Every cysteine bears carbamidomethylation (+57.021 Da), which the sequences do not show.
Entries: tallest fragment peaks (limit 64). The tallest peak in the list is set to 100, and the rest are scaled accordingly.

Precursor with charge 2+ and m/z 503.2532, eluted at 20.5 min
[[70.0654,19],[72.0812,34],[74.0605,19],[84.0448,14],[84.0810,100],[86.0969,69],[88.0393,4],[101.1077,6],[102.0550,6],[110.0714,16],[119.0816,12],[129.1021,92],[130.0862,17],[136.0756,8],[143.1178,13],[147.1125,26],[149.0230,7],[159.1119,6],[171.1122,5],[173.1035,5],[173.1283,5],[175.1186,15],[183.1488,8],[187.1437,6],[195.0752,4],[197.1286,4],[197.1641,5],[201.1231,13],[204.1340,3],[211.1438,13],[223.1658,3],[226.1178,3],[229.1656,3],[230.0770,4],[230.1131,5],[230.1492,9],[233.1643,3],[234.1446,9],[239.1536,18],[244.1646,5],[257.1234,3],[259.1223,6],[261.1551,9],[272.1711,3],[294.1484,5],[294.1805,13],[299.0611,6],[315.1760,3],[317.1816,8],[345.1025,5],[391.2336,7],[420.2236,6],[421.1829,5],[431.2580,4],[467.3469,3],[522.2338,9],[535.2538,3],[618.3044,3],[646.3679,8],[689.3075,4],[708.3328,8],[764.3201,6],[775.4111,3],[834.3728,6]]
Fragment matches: y1 147.11, y2 234.14, y3 420.22, y4 535.25, y6 764.32, y1-H2O 129.10, y1-NH3 130.09, y4-H2O^2 259.12, a1 101.11, K-NH3 immonium 84.08, L/I immonium 86.10, D immonium 88.04
Plausible peptides: {"KLNDDWSK": "secure"}
Mods: none
Formula: C44H68N12O15
Calculated monoisotopic mass: 1004.4927 Da
Mass error: -0.9 ppm
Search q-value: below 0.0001
Measured neutral mass: 1004.492 Da
Stretches of unproven order: K1-L2, N3-D4

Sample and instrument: The sample was prepared from Schistosoma mansoni. Experimental condition: material: male posterior third (back end); time: adult, 45 days after mouse infection; sex: male. The protease used was trypsin.